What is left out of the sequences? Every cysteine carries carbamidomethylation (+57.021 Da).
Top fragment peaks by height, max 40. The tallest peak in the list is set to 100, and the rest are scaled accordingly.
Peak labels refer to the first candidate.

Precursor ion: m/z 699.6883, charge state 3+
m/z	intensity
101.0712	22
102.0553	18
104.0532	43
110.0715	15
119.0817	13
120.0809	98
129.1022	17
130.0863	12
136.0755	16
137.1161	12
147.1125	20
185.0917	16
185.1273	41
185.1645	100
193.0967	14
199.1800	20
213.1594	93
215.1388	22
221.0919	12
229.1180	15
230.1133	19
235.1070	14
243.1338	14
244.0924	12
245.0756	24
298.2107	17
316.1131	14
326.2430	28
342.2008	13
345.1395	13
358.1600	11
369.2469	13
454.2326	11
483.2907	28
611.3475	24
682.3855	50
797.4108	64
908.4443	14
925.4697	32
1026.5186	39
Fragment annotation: imm(Q) at 101.0712; imm(E) at 102.0553; imm(M) at 104.0532; y1 at 185.1273; a2 at 185.1645; b2 at 213.1594; internal LD at 229.1180; internal TQ at 230.1133; internal QD at 244.0924; internal DE at 245.0756; y2 at 298.2107; internal DEA at 316.1131; b3 at 326.2430; internal ILD at 342.2008; internal TQD at 345.1395; internal LDE at 358.1600; y3 at 369.2469; y8-18(2+) at 454.2326; y4 at 483.2907; y5 at 611.3475; y6 at 682.3855; y7 at 797.4108; y8-17 at 908.4443; y8 at 925.4697; y9 at 1026.5186
Assignment: LVILDEADAMTQDAQNALR(+10.01) - 99%
Calculated mass: 2096.0447 Da | Error: -0.8 ppm | Bond coverage: 11 of 18 | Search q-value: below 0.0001 | From protein: Replication factor C subunit 5 (RFC5, P40937) | Position in protein: 121-139 | Neutral mass: 2096.043 Da | Order taken from the database: L1-V2, L4-M10

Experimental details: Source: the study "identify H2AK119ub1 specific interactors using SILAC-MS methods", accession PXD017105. This sample is of Homo sapiens origin. The sample: strain: HEK293T; material: nuclear extract pull-down; extract: mononucleosome pull-down, in-gel digest; bait: H2AK119ub1 mononucleosome and unmodified H2A mononucleosome mixed. The sample was digested using trypsin. The mass spectrometer used was Q Exactive, with HCD as the fragmentation method.